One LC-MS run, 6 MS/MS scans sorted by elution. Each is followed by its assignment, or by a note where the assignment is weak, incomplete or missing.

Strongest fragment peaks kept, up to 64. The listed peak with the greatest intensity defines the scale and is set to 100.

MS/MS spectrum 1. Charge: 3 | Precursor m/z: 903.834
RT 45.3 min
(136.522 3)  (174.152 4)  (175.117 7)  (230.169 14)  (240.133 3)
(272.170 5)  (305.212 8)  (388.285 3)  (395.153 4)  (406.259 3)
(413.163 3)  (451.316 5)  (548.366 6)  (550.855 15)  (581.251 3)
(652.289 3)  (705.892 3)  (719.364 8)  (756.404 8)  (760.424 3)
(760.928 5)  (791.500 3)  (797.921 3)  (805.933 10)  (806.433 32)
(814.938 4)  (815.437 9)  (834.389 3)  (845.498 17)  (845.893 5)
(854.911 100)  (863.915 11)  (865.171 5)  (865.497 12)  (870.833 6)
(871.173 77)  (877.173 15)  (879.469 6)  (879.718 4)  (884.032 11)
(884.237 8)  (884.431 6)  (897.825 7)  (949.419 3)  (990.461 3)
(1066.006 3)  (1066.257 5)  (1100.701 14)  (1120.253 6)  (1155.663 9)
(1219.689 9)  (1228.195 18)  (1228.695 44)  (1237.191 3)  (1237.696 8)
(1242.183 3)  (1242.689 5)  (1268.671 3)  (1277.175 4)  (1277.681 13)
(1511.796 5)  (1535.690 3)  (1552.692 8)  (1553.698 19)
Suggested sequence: (tmtpro)-TNTMNGSK(tmtpro)S(ph)PVISRPK(tmtpro) (likely)
Observed mass: 2708.480 Da
Interpreted peaks: parent-H3PO4+++ (871.17) | y7++ (550.86) | y7 (1100.70) | intact tag (305.21) | b9-H3PO4++ (756.40) | parent-H2O+++ (897.83) | y2 (548.37) | b9-H3PO4 (1511.80) | y1 (451.32) | b1 (406.26) | y4 (791.50)

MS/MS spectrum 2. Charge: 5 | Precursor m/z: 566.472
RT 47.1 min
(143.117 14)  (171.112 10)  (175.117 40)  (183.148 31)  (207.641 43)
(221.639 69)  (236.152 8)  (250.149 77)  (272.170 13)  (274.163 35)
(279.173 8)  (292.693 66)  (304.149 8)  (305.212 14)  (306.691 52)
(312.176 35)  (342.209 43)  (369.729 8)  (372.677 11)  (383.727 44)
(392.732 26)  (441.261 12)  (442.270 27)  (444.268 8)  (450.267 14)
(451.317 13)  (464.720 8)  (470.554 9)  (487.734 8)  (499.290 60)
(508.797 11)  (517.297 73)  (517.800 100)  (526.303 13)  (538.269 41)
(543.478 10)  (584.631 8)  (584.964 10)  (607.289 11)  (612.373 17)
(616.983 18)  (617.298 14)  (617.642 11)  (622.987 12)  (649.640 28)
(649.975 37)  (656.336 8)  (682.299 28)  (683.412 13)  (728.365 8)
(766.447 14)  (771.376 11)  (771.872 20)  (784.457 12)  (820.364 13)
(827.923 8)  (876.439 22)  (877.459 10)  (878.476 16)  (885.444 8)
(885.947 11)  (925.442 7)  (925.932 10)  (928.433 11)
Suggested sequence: (tmtpro)-HGLATPPLSSTLRS(ph)PSHS(ph)PEHR (likely); (tmtpro)-HGLATPPLSS(ph)TLRSPSHS(ph)PEHR (unlikely); (tmtpro)-HGLATPPLS(ph)STLRSPSHS(ph)PEHR (unlikely); (tmtpro)-HGLATPPLSST(ph)LRSPSHS(ph)PEHR (unlikely)
Same sequence; the site is what is uncertain.
Organism: Homo sapiens | Observed mass: 2827.324 Da
Interpreted peaks for the first candidate: b2++ (250.15) | b1++ (221.64) | b2 (499.29) | b3++ (306.69) | b5-H2O++ (383.73) | b4++ (342.21) | y4 (538.27) | y1 (175.12) | y2 (312.18) | y17+++ (682.30) | b1 (442.27) | b5++ (392.73) | b3 (612.37) | intact tag (305.21) | b5-H2O (766.45) | internal-GL-CO (143.12) | y14-H3PO4++ (820.36) | b4 (683.41) | b6++ (441.26) | b5 (784.46) | y5-H3PO4 (607.29) | y8-H3PO4 (928.43) | y6-H3PO4++ (372.68) | internal-GL (171.11) | y5-H3PO4++ (304.15) | y8-H3PO4++ (464.72)

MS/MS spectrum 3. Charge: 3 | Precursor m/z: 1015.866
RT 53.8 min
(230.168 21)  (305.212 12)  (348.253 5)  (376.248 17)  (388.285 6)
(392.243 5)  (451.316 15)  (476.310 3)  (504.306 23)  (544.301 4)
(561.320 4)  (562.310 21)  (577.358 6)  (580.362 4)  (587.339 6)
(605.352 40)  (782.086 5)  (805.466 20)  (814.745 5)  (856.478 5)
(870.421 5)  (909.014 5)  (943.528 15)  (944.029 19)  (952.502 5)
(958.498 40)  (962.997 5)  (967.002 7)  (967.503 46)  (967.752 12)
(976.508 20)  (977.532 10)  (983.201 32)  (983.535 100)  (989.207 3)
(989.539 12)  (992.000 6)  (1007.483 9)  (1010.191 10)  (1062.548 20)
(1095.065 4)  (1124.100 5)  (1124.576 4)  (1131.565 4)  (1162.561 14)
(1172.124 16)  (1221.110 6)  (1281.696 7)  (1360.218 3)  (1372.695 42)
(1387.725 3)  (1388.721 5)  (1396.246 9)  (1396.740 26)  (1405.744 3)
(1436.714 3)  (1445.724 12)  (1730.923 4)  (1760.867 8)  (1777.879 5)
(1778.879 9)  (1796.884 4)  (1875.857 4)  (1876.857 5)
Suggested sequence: (tmtpro)-AQTPPGPSLSGSK(tmtpro)S(ph)PC(cam)PQEK(tmtpro) (probable)
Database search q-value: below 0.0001 | Organism: Homo sapiens | Observed mass: 3044.576 Da | Order not shown by the fragments: P4-G6, P7-K13, P15-C16, P17-Q18
Interpreted peaks: parent-H3PO4+++ isotope (983.54) | b3 (605.35) | parent-H3PO4+++ (983.20) | b2 (504.31) | y6 (1062.55) | y4 (805.47) | b14-H3PO4++ isotope (944.03) | b1 (376.25) | y17-H3PO4++ (1172.12) | b14-H3PO4++ (943.53) | y1 (451.32) | intact tag (305.21) | parent-NH3+++ (1010.19) | b3-H2O (587.34) | y17++ (1221.11) | a3 (577.36) | a1 (348.25) | b6 (856.48) | b13++ (909.01) | y2 (580.36) | y7-H3PO4 (1131.57) | a2 (476.31)

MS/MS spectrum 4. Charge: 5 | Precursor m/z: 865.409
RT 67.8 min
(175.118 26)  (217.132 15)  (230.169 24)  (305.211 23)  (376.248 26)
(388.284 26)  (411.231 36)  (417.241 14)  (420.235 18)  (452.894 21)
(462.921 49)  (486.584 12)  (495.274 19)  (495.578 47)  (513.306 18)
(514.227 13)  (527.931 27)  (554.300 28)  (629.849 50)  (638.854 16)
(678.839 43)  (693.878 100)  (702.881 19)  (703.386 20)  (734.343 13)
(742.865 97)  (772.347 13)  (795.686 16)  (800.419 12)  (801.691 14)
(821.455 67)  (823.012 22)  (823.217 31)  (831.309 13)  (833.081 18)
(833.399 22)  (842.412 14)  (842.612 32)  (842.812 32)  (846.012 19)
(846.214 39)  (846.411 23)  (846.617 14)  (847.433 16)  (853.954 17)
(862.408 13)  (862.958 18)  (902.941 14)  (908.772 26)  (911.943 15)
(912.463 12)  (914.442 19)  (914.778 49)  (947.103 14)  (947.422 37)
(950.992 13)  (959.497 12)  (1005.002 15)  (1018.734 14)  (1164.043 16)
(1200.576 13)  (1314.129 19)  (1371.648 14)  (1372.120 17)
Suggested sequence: (tmtpro)-AHS(ph)EK(tmtpro)DQPPFGDSDDSVEADK(tmtpro)SS(ph)PGIHLER (likely); (tmtpro)-AHS(ph)EK(tmtpro)DQPPFGDSDDSVEADK(tmtpro)S(ph)SPGIHLER (unlikely)
Same sequence; the site is what is uncertain.
Organism: Homo sapiens | Observed mass: 4322.009 Da
Interpreted peaks for the first candidate: b7-H3PO4++ (693.88) | b7++ (742.87) | y7 (821.46) | b6-H3PO4++ (629.85) | b7+++ (495.58) | b6++ (678.84) | y7++ (411.23) | y4 (554.30) | b8+++ (527.93) | y1 (175.12) | b1 (376.25) | intact tag (305.21) | b6+++ (452.89) | y13-H3PO4++ (862.96) | b2 (513.31) | y12++ (847.43) | y13++ (911.94) | y15++ (1005.00) | y3 (417.24) | y23+++ (947.10) | y13-H2O++ (902.94) | b15+++ (772.35) | internal-PPFGD (514.23) | y20-H3PO4++ (1200.58)

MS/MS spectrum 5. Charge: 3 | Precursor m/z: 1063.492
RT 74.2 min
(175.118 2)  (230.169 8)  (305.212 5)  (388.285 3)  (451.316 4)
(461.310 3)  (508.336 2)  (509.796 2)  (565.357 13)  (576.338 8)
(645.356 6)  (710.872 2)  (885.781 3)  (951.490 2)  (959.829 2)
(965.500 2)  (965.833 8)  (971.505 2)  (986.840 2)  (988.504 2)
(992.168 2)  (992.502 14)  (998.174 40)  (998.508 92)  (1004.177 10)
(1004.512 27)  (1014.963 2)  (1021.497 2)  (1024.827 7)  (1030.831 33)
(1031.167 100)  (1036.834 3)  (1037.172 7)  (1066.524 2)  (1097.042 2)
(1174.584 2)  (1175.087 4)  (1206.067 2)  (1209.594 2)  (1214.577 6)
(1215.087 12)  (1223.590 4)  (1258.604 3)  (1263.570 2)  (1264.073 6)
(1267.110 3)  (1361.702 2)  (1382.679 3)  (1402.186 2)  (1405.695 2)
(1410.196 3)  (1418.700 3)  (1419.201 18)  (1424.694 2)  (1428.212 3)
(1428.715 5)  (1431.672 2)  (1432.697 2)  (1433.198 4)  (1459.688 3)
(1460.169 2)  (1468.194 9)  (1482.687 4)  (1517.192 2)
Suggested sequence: (tmtpro)-RDS(ph)GVGSGLEAQESWERLS(ph)DGGK(tmtpro) (likely); (tmtpro)-RDS(ph)GVGSGLEAQES(ph)WERLSDGGK(tmtpro) (unlikely)
Same sequence; the site is what is uncertain.
Organism: Homo sapiens | Observed mass: 3187.454 Da
Interpreted peaks for the first candidate: parent-H3PO4+++ isotope (1031.17) | parent-H3PO4+++ (1030.83) | y3 (565.36) | y20-H2O++ isotope (1215.09) | b2 (576.34) | b3-H3PO4 (645.36) | y20-H2O++ (1214.58) | b20-H3PO4++ isotope (1264.07) | intact tag (305.21) | y20-H3PO4++ isotope (1175.09) | y1 (451.32) | b1 (461.31) | y2 (508.34) | b20-H3PO4++ (1263.57) | y20-H3PO4++ (1174.58) | y7-H3PO4++ (509.80) | b19-H3PO4++ (1206.07) | y10-H3PO4++ (710.87) | y9 (1431.67)

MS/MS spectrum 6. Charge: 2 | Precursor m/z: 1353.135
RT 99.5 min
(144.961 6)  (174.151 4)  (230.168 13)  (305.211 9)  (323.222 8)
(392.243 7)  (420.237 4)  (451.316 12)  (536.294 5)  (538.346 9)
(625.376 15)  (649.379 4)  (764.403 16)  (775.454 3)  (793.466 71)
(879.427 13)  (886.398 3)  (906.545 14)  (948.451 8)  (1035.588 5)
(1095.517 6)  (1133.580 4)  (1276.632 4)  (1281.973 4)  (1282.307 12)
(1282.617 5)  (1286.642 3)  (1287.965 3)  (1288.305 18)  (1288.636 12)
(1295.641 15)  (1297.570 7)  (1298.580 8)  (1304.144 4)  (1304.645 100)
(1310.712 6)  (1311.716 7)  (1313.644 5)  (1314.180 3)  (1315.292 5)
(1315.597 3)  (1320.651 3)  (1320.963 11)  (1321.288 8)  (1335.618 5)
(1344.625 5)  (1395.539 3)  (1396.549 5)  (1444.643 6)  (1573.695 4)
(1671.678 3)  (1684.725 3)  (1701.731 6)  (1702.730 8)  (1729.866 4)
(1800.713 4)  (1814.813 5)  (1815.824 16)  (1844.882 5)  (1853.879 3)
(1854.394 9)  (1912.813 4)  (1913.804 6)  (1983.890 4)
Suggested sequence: (tmtpro)-SGSLDDS(ph)FSDFQELPASSK(tmtpro) (likely); (tmtpro)-SGSLDDSFS(ph)DFQELPASSK(tmtpro) (unlikely)
Same sequence; the site is what is uncertain.
Observed mass: 2704.255 Da
Interpreted peaks for the first candidate: y5 (793.47) | b5 (764.40) | y3 (625.38) | y6 (906.55) | b6 (879.43) | y1 (451.32) | intact tag (305.21) | y2 (538.35) | b10-H3PO4 isotope (1298.58) | b13-H3PO4 isotope (1702.73) | b7-H3PO4 (948.45) | b1 (392.24) | b10-H3PO4 (1297.57) | y9 isotope (1311.72) | b8-H3PO4 (1095.52) | y9 (1310.71) | b11-H3PO4 (1444.64) | b13-H3PO4 (1701.73) | b3 (536.29) | y7 (1035.59) | b14-H3PO4 (1814.81) | parent-NH3++ (1344.63) | parent-H3PO4++ (1304.14) | b4 (649.38) | y5-H2O (775.45) | b10 (1395.54)

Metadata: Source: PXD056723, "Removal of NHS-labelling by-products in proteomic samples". Species listed for the study: Homo sapiens and Bos taurus. Recorded for this sample: strain: Expi293; material: cell line tryptic peptides; treatment: pooled quench conditions; extract: phosphopeptide enriched (Zr IMAC); pooled channels: Tris, hydroxylamine, methylamine quench. Cleaved with trypsin. Recorded with HCD fragmentation (instrument: Orbitrap Ascend).